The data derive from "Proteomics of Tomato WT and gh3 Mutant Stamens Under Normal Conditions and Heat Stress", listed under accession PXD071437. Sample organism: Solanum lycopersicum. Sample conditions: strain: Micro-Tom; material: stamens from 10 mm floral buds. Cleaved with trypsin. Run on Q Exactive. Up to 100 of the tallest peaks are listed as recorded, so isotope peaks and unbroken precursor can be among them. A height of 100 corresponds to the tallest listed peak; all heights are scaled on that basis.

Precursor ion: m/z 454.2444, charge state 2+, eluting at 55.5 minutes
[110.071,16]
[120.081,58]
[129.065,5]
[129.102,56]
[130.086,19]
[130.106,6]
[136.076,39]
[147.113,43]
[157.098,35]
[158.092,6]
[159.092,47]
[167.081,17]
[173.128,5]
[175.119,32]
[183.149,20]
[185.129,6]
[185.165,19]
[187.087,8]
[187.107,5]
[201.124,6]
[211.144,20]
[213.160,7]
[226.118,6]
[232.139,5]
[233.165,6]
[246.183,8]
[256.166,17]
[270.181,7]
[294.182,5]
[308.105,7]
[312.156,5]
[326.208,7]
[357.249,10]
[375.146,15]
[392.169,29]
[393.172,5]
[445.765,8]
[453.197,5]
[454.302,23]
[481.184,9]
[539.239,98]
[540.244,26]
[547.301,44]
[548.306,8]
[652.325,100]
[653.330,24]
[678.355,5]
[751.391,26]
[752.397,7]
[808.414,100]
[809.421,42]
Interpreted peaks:
175.119  y1 +R
232.139  y2 +G
392.169  y3 +C[+57.0215]
539.239  y4 +F
652.325  y5 +L
751.391  y6 +V
808.414  y7 +G
157.098  b2 +VG
256.166  b3 +V
158.092  y1-NH3
375.146  y3-NH3
129.102  a2
185.165  int. VL-CO
213.160  int. VL
270.181  int. GVL
308.105  int. FC[+57.0215]
120.081  immonium F
130.106  a2 isotope
393.172  y3 isotope
540.244  y4 isotope
653.330  y5 isotope
752.397  y6 isotope
809.421  y7 isotope
Candidate sequences:
1. VGVLFC[+57.0215]GR, confident
Precursor error: -0.3 ppm | Explained intensity: 64% | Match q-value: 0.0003 | Source protein: Pyrophosphate--fructose 6-phosphate 1-phosphotransferase subunit alpha (PFP-ALPHA, A0A3Q7GC67) | Measured neutral mass: 906.474 Da